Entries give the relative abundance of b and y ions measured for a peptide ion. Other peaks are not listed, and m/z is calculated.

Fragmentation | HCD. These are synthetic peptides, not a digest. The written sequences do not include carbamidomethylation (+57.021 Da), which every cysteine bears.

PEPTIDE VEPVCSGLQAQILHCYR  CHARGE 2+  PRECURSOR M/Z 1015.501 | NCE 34
mz:175.119 ab:100 y1
mz:229.118 ab:23 b2
mz:338.182 ab:17 y2
mz:635.272 ab:12 y4
mz:748.356 ab:8 y5
mz:861.440 ab:8 y6
mz:901.445 ab:17 y15++
mz:1060.536 ab:11 y8
mz:1188.594 ab:15 y9
mz:1358.700 ab:12 y11
mz:1445.732 ab:11 y12
mz:1605.762 ab:11 y13

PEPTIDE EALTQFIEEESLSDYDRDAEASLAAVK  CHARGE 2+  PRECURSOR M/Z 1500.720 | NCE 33
mz:147.113 ab:98 y1
mz:201.087 ab:98 b2
mz:314.171 ab:82 b3
mz:317.218 ab:100 y3
mz:1810.882 ab:77 y17

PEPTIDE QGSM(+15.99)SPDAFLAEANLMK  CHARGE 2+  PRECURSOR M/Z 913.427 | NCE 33
mz:147.113 ab:21 y1
mz:186.087 ab:14 b2
mz:273.119 ab:9 b3
mz:278.153 ab:26 y2
mz:391.237 ab:10 y3
mz:420.155 ab:6 b4
mz:505.280 ab:19 y4
mz:507.187 ab:4 b5
mz:576.317 ab:35 y5
mz:660.337 ab:10 y12++
mz:705.360 ab:22 y6
mz:776.397 ab:48 y7
mz:790.304 ab:4 b8
mz:889.481 ab:41 y8
mz:937.372 ab:5 b9
mz:1036.550 ab:39 y9
mz:1107.587 ab:27 y10
mz:1222.614 ab:14 y11
mz:1319.666 ab:100 y12
mz:1406.698 ab:34 y13

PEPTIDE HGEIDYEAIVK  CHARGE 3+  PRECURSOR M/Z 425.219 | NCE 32
mz:147.113 ab:75 y1
mz:195.088 ab:19 b2
mz:215.655 ab:2 y4++
mz:219.111 ab:4 b4++
mz:246.181 ab:51 y2
mz:276.624 ab:2 b5++
mz:280.176 ab:1 y5++
mz:324.130 ab:51 b3
mz:358.156 ab:5 b6++
mz:361.708 ab:5 y6++
mz:422.677 ab:2 b7++
mz:430.302 ab:62 y4
mz:437.214 ab:38 b4
mz:552.241 ab:100 b5
mz:559.345 ab:49 y5
mz:715.305 ab:20 b6
mz:722.408 ab:28 y6
mz:837.435 ab:1 y7
mz:844.347 ab:11 b7
mz:915.384 ab:12 b8
mz:1028.468 ab:3 b9

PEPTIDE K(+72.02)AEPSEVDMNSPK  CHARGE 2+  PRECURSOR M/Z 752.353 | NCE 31
mz:147.113 ab:7 y1
mz:244.166 ab:95 y2
mz:272.160 ab:78 b2
mz:331.198 ab:7 y3
mz:346.158 ab:1 y6++
mz:395.692 ab:1 y7++
mz:401.203 ab:100 b3
mz:407.203 ab:1 b7++
mz:445.241 ab:8 y4
mz:498.256 ab:1 b4
mz:530.237 ab:2 b9++
mz:552.255 ab:14 y10++
mz:576.281 ab:16 y5
mz:585.288 ab:1 b5
mz:630.774 ab:6 b11++
mz:652.295 ab:3 y12++
mz:679.301 ab:2 b12++
mz:691.308 ab:17 y6
mz:714.330 ab:1 b6
mz:790.376 ab:12 y7
mz:813.399 ab:1 b7
mz:919.419 ab:5 y8
mz:928.426 ab:1 b8
mz:1006.451 ab:10 y9
mz:1103.504 ab:76 y10
mz:1173.509 ab:1 b10
mz:1232.546 ab:15 y11
mz:1260.541 ab:1 b11
mz:1303.583 ab:7 y12

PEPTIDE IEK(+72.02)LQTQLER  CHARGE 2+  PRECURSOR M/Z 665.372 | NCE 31
mz:175.119 ab:97 y1
mz:243.134 ab:59 b2
mz:304.162 ab:18 y2
mz:393.224 ab:3 b6++
mz:417.246 ab:22 y3
mz:443.250 ab:100 b3
mz:444.251 ab:24 y7++
mz:513.795 ab:5 b8++
mz:545.304 ab:29 y4
mz:556.334 ab:6 b4
mz:608.830 ab:1 y9++
mz:646.352 ab:58 y5
mz:684.393 ab:5 b5
mz:774.410 ab:96 y6
mz:887.495 ab:91 y7
mz:913.499 ab:1 b7
mz:1087.611 ab:61 y8
mz:1216.653 ab:17 y9

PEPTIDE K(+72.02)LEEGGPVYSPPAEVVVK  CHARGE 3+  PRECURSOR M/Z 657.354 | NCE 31
mz:147.113 ab:18 y1
mz:173.128 ab:23 y3++
mz:222.129 ab:2 b3++
mz:246.181 ab:4 y2
mz:314.207 ab:10 b2
mz:315.161 ab:7 b5++
mz:371.229 ab:7 y7++
mz:392.198 ab:15 b7++
mz:419.755 ab:48 y8++
mz:441.732 ab:7 b8++
mz:443.250 ab:10 b3
mz:444.318 ab:4 y4
mz:566.780 ab:1 b10++
mz:572.293 ab:11 b4
mz:573.361 ab:100 y5
mz:594.337 ab:5 y11++
mz:615.306 ab:13 b11++
mz:629.314 ab:3 b5
mz:644.398 ab:4 y6
mz:663.832 ab:4 b12++
mz:671.374 ab:1 y13++
mz:686.336 ab:25 b6
mz:741.451 ab:28 y7
mz:783.388 ab:3 b7
mz:838.503 ab:50 y8
mz:882.457 ab:24 b8
mz:885.470 ab:1 y17++
mz:925.535 ab:11 y9
mz:1045.520 ab:5 b9
mz:1088.599 ab:12 y10
mz:1625.806 ab:1 b15

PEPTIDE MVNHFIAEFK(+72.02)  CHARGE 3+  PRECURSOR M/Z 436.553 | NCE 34
mz:110.071 ab:100 y1++
mz:482.218 ab:8 b4
mz:482.250 ab:36 y7++
mz:495.245 ab:21 y3
mz:539.272 ab:9 y8++
mz:566.282 ab:67 y4
mz:629.286 ab:9 b5
mz:679.366 ab:49 y5
mz:742.370 ab:8 b6
mz:826.435 ab:54 y6

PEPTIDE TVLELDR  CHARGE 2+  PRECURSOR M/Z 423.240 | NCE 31
mz:175.119 ab:23 y1
mz:201.123 ab:15 b2
mz:266.640 ab:1 y4++
mz:290.146 ab:22 y2
mz:314.207 ab:19 b3
mz:323.182 ab:1 y5++
mz:443.250 ab:1 b4
mz:532.273 ab:100 y4
mz:556.334 ab:1 b5
mz:645.357 ab:46 y5
mz:671.361 ab:1 b6

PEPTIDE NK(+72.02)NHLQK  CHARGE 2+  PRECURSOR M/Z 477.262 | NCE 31
mz:147.113 ab:100 y1
mz:263.161 ab:1 y4++
mz:315.166 ab:10 b2
mz:340.180 ab:1 b5++
mz:388.255 ab:28 y3
mz:404.209 ab:2 b6++
mz:420.240 ab:70 y6++
mz:429.209 ab:15 b3
mz:525.314 ab:82 y4
mz:566.268 ab:14 b4
mz:807.411 ab:13 b6
mz:839.473 ab:38 y6

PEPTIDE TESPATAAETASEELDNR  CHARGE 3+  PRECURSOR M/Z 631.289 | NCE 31
mz:175.119 ab:95 y1
mz:231.098 ab:100 b2
mz:289.162 ab:61 y2
mz:318.130 ab:15 b3
mz:388.183 ab:9 y6++
mz:404.189 ab:28 y3
mz:431.699 ab:3 y7++
mz:467.217 ab:5 y8++
mz:486.219 ab:12 b5
mz:517.273 ab:49 y4
mz:517.741 ab:3 y9++
mz:646.315 ab:49 y5
mz:658.304 ab:22 b7
mz:729.341 ab:12 b8
mz:775.358 ab:35 y6
mz:787.868 ab:5 y15++
mz:831.384 ab:3 y16++
mz:858.384 ab:1 b9
mz:862.390 ab:77 y7
mz:933.427 ab:36 y8
mz:1030.469 ab:1 b11
mz:1034.475 ab:14 y9
mz:1163.517 ab:2 y10
mz:1234.555 ab:6 y11
mz:1305.592 ab:5 y12
mz:1406.639 ab:3 y13